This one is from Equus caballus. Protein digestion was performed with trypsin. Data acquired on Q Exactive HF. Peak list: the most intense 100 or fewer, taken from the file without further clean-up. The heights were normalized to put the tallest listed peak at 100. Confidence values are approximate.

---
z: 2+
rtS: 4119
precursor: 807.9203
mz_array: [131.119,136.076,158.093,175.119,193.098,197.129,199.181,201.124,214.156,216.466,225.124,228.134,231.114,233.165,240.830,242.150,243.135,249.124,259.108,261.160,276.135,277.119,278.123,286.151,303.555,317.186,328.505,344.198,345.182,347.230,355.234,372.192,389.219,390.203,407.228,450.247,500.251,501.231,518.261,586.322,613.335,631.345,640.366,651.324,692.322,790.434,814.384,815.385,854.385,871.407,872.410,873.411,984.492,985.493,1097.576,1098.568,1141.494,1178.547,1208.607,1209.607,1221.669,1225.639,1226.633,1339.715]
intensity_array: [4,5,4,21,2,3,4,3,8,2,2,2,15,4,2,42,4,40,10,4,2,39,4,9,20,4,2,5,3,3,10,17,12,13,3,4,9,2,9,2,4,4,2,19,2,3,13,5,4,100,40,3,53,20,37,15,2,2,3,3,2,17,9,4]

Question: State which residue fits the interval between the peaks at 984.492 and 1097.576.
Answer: The gap equals 113.084 and corresponds to leucine or isoleucine (L/I), which has a residue mass of 113.084.

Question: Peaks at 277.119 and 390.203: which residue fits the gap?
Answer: A difference of 113.084 is observed; it matches leucine or isoleucine (L/I), residue mass 113.084.

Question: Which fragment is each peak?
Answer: y(7) (871.407) | y(8) (984.492) | LQ internal (242.150) | a(2) (249.124) | y(7) iso1 (872.410) | b(2) (277.119) | y(9) (1097.576) | y(1) (175.119) | y(8) iso1 (985.493) | y(5) (651.324) | y(10) (1225.639) | b(3)-H2O (372.192) | y(6) (814.384) | b(3) (390.203) | FLQ internal (389.219) | b(2)-H2O (259.108) | LQL internal (355.234) | y(10) iso1 (1226.633) | y(2)-NH3 (286.151) | b(4)-H2O (500.251) | b(4) (518.261) | LQ-CO internal (214.156) | Imm-Y (136.076) | y(6) iso1 (815.385) | y(7)-NH3 (854.385) | y(3) (450.247) | b(5)-H2O (613.335) | FL-CO internal (233.165) | y(1)-NH3 (158.093) | b(5) (631.345) | b(2) iso1 (278.123) | FL internal (261.160) | y(10)-NH3 iso1 (1209.607) | y(10)-NH3 (1208.607) | y(7) iso2 (873.411) | FQ internal (276.135) | b(4)-NH3 (501.231)

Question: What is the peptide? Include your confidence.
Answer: EFLQLIGYSNFQR [0.99]

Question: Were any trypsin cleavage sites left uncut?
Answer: There are none.

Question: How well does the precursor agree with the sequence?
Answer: Expected m/z 807.9174; deviation +3.6 ppm.